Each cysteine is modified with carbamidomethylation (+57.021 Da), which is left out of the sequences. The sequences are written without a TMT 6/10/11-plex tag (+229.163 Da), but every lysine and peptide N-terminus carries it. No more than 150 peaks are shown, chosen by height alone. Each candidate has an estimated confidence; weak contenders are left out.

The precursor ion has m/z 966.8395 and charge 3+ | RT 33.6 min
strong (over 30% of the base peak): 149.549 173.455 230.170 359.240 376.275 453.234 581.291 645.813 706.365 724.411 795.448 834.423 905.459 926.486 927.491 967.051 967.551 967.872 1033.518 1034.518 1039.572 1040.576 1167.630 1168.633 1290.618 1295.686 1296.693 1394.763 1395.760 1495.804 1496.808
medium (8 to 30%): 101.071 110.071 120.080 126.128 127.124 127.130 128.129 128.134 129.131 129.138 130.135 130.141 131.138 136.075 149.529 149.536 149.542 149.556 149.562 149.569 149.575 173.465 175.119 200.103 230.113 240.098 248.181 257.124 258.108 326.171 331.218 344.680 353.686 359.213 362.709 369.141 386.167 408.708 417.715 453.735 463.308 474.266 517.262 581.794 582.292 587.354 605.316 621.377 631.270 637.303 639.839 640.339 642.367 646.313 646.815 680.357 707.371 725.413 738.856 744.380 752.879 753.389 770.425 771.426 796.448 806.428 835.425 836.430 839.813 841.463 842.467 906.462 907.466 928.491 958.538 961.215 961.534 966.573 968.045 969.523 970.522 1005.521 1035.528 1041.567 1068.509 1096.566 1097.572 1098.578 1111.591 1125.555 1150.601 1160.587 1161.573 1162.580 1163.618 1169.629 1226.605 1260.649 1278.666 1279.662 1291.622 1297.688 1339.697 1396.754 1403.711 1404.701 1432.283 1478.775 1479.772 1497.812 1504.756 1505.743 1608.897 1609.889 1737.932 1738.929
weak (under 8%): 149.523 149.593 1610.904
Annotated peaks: 1295.69 y11, 1033.52 b7, 905.46 b6, 834.42 b5, 1167.63 y10, 926.49 y8, 795.45 y7, 1495.80 y13, 1296.69 y11 M+1, 1039.57 y9, 1496.81 y13 M+1, 724.41 y6, 1290.62 b9, 1394.76 y12, 359.24 y3, 1168.63 y10 M+1, 927.49 y8 M+1, 230.17 intact tag, 706.37 b4, 1395.76 y12 M+1, 1040.58 y9 M+1, 1034.52 b7 M+1, 258.11 internal QE, 969.52 b7-CH4SO, 906.46 b6 M+1, 257.12 internal QQ, 175.12 y1, 1278.67 y11-NH3, 1291.62 b9 M+1, 835.43 b5 M+1, 605.32 b3, 101.07 imm(Q), 129.13 reporter ion, 126.13 reporter ion, 587.35 y5, 1403.71 b10, 128.13 reporter ion, 127.12 reporter ion, 129.14 reporter ion, 127.13 reporter ion, 128.13 reporter ion, 1161.57 b8, 841.46 b6-CH4SO, 770.43 b5-CH4SO, 1339.70 b10-CH4SO, 1297.69 y11 M+2, 200.10 internal QA, 1150.60 y10-NH3, 130.14 reporter ion, 796.45 y7 M+1, 1497.81 y13 M+2, 474.27 y4, 1608.90 y14, 131.14 reporter ion, 1478.78 y13-NH3, 1609.89 y14 M+1, 639.84 y11-NH3++, 130.14 reporter ion, 240.10 internal QE-H2O, 725.41 y6 M+1, 1396.75 y12 M+2, 640.34 y11-NH3++ M+1, 1738.93 y15 M+1, 1279.66 y11-NH3 M+1, 110.07 imm(H), 1169.63 y10 M+2, 1737.93 y15, 970.52 b7-CH4SO M+1, 1504.76 b11, 1162.58 b8 M+1, 707.37 b4 M+1, 642.37 b4-CH4SO, 928.49 y8 M+2, 806.43 a5, 230.11 internal TQ, 1479.77 y13-NH3 M+1, 362.71 y6++, 1098.58 b8-CH4SO M+1, 771.43 b5-CH4SO M+1, 386.17 internal QQE, 359.21 b1, 836.43 b5 M+2, 1035.53 b7 M+2, 1005.52 a7, 331.22 a1, 842.47 b6-CH4SO M+1, 907.47 b6 M+2, 1097.57 b8-CH4SO, 1610.90 y14 M+2
Suggested sequence: EM[Oxidation]VTQAQQEITVQQLMAHLDAIR (firm)
Intensity explained: 66%
From protein: Coiled-coil domain-containing protein 90B, mitochondrial (CCDC90B, Q9GZT6)
Residues: 101-123
Species: Homo sapiens
Order not shown by the fragments: M2-V3, A21-I22

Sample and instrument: Source species: Homo sapiens. Experimental condition: material: sperm from semen; clinical group: normal. Digested with trypsin. Spectra from Orbitrap Fusion, fragmentation method HCD.